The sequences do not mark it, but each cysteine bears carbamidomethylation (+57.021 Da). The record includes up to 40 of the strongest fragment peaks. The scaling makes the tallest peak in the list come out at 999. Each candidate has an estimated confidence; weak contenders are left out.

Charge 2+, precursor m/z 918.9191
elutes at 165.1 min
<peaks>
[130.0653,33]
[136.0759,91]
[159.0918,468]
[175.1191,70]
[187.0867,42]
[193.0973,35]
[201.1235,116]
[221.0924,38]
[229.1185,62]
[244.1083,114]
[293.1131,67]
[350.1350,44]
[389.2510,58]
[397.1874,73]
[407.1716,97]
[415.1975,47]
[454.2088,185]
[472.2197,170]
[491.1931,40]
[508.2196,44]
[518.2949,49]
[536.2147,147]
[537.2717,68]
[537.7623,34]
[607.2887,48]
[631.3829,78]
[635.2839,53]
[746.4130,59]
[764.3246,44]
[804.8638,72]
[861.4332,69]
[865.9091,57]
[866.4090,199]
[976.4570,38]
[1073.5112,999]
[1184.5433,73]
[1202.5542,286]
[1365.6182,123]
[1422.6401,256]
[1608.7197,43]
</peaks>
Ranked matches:
1. EVWGYEPDDDIETIR (very strong)
Mods: none
Calculated mass: 1835.8214 Da
Precursor neutral mass: 1835.824 Da
Stretches of unproven order: E1-V2, T13-I14
Peak identities:
<peaks>
[130.0653,33] n/a
[136.0759,91] immonium Y
[159.0918,468] immonium W
[175.1191,70] y1
[187.0867,42] n/a
[193.0973,35] internal-GY-CO
[201.1235,116] a2
[221.0924,38] internal-GY
[229.1185,62] b2
[244.1083,114] internal-WG
[293.1131,67] internal-YE
[350.1350,44] internal-GYE
[389.2510,58] y3
[397.1874,73] b3-H2O
[407.1716,97] internal-WGY
[415.1975,47] b3
[454.2088,185] b4-H2O
[472.2197,170] b4
[491.1931,40] n/a
[508.2196,44] n/a
[518.2949,49] y4
[536.2147,147] internal-WGYE
[537.2717,68] n/a
[537.7623,34] n/a
[607.2887,48] a5
[631.3829,78] y5
[635.2839,53] b5
[746.4130,59] n/a
[764.3246,44] b6
[804.8638,72] y13++
[861.4332,69] y7
[865.9091,57] n/a
[866.4090,199] n/a
[976.4570,38] y8
[1073.5112,999] y9
[1184.5433,73] y10-H2O
[1202.5542,286] y10
[1365.6182,123] y11
[1422.6401,256] y12
[1608.7197,43] y13
</peaks>

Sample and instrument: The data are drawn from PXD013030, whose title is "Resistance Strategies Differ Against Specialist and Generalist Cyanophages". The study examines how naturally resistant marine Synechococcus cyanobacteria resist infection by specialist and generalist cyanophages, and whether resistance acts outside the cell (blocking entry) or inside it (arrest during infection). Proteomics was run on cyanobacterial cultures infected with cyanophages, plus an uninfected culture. Sample details: organism: Synechococcus; treatment: cyanophage infection. The enzyme used for digestion was trypsin. Instrument: Q Exactive, HCD.